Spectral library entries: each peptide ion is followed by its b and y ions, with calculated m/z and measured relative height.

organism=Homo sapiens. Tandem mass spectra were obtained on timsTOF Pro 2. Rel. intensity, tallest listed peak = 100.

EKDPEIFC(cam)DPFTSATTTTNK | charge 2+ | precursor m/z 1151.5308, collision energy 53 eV
373.172 -> I=96 (b3), 599.267 -> I=48 (b5), 712.351 -> I=50 (b6), 823.416 -> I=8 (y8), 859.420 -> I=100 (b7),
924.463 -> I=33 (y9), 1019.450 -> I=47 (b8), 1168.584 -> I=22 (y11), 1443.642 -> I=46 (y13), 1590.710 -> I=48 (y14)

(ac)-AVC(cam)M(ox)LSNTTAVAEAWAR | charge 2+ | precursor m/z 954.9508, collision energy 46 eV
432.235 -> I=54 (y3), 503.272 -> I=100 (y4), 632.315 -> I=77 (y5), 703.352 -> I=81 (y6), 974.505 -> I=56 (y9),
1075.553 -> I=99 (y10), 1189.596 -> I=47 (y11), 1276.628 -> I=14 (y12)

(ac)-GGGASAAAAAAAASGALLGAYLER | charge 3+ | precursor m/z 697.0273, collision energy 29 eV
646.354 -> I=77 (y13^2), 752.910 -> I=100 (y16^2), 938.500 -> I=94 (y21^2), 940.448 -> I=78 (b13), 995.521 -> I=48 (y23^2)

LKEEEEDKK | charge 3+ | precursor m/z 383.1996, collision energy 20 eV
275.208 -> I=29 (y2), 371.229 -> I=32 (b3), 390.235 -> I=41 (y3), 453.706 -> I=63 (y7^2), 500.271 -> I=38 (b4),
517.754 -> I=100 (y8^2), 519.277 -> I=49 (y4), 629.314 -> I=26 (b5), 648.320 -> I=18 (y5), 758.357 -> I=25 (b6),
777.362 -> I=42 (y6), 873.384 -> I=31 (b7), 906.405 -> I=25 (y7)

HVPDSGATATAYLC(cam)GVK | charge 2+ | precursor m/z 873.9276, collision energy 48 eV
237.135 -> I=70 (b2), 303.203 -> I=83 (y3), 463.233 -> I=77 (y4), 576.317 -> I=39 (y5), 664.305 -> I=61 (b7),
739.381 -> I=100 (y6), 810.418 -> I=50 (y7), 911.466 -> I=72 (y8), 937.437 -> I=48 (b10), 982.503 -> I=65 (y9),
1083.550 -> I=70 (y10), 1171.538 -> I=46 (b12), 1298.641 -> I=42 (y13), 1510.721 -> I=46 (y15)

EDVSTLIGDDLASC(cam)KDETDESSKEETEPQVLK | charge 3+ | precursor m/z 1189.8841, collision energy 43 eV
431.177 -> I=72 (b4), 584.377 -> I=89 (y5), 600.827 -> I=81 (y10^2), 645.309 -> I=44 (b6), 713.419 -> I=59 (y6),
758.393 -> I=63 (b7), 815.415 -> I=100 (b8), 1319.605 -> I=91 (y23^2)

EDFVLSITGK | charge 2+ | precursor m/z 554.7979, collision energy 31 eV
245.077 -> I=37 (b2), 305.182 -> I=73 (y3), 392.145 -> I=26 (b3), 418.266 -> I=60 (y4), 505.298 -> I=53 (y5),
618.382 -> I=100 (y6), 717.451 -> I=37 (y7), 864.519 -> I=28 (y8)